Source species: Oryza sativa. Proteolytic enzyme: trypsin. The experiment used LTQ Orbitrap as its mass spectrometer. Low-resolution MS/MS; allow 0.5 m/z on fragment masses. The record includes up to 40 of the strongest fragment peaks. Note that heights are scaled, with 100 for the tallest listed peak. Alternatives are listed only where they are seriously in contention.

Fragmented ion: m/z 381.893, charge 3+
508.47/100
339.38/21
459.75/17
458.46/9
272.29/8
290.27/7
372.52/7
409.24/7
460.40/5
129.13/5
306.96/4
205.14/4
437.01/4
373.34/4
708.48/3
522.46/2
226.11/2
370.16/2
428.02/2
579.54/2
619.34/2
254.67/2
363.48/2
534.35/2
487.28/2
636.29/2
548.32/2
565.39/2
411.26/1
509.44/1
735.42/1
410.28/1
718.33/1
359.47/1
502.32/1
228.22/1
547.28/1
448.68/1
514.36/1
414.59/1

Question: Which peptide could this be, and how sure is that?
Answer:
- KPPLEAVHPR (99%)

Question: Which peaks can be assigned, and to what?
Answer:
205.14: y3++
226.11: b2
272.29: y2
290.27: y5++
339.38: y9+++
409.24: y3
410.28: y3 isotope
428.02: b8-H2O++
437.01: b8++
459.75: y8++
508.47: y4 or y9++
579.54: y5
708.48: y6